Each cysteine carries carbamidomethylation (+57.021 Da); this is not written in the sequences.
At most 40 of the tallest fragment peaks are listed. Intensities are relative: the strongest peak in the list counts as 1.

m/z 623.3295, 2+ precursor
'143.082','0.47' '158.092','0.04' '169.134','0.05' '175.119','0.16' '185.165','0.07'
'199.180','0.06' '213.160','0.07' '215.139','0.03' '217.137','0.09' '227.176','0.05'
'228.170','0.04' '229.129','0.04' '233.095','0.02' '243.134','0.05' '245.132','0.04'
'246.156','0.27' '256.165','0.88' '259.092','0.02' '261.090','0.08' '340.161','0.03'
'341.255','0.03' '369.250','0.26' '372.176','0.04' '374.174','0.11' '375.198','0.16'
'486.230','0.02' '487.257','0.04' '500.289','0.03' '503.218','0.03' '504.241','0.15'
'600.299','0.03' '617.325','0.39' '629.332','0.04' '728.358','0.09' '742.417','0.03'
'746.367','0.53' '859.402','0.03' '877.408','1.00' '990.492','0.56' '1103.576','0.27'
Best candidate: [Carbamyl]-VLLMELEEAR
How sure: firm, 99%
Molecular formula: C53H92N14O18S
Error: +0.8 ppm
Matched intensity: 97%
Cleavages seen: 9 of 9
Source protein: Nucleoprotein TPR (TPR, P12270)
Protein positions: 502-511
Precursor neutral mass: 1244.644 Da
Order not shown by the fragments: none
Annotation:
'143.082','0.47'[b(1)] '158.092','0.04'[y(1)-NH3] '169.134','0.05'[none] '175.119','0.16'[y(1)] '185.165','0.07'[none]
'199.180','0.06'[int. LL-CO] '213.160','0.07'[none] '215.139','0.03'[int. EL-CO] '217.137','0.09'[int. LM-CO] '227.176','0.05'[int. LL]
'228.170','0.04'[a(2)] '229.129','0.04'[y(2)-NH3] '233.095','0.02'[int. ME-CO] '243.134','0.05'[int. EL] '245.132','0.04'[int. LM]
'246.156','0.27'[y(2)] '256.165','0.88'[b(2)] '259.092','0.02'[int. EE] '261.090','0.08'[int. ME] '340.161','0.03'[none]
'341.255','0.03'[a(3)] '369.250','0.26'[b(3)] '372.176','0.04'[int. ELE] '374.174','0.11'[int. LME] '375.198','0.16'[y(3)]
'486.230','0.02'[y(4)-H2O] '487.257','0.04'[int. LLME] '500.289','0.03'[b(4)] '503.218','0.03'[int. MELE] '504.241','0.15'[y(4)]
'600.299','0.03'[y(5)-NH3] '617.325','0.39'[y(5)] '629.332','0.04'[b(5)] '728.358','0.09'[y(6)-H2O] '742.417','0.03'[b(6)]
'746.367','0.53'[y(6)] '859.402','0.03'[y(7)-H2O] '877.408','1.00'[y(7)] '990.492','0.56'[y(8)] '1103.576','0.27'[y(9)]

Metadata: Species of origin: Homo sapiens. Sample conditions: clinical group: histologically normal; time: adult; material: CD4+ T cells; extract: basic reversed-phase peptide fractionation; method: basic reversed-phase fractionation, LTQ Orbitrap Elite; fraction: 10. The enzyme used for digestion was trypsin. Precursors were fragmented using HCD.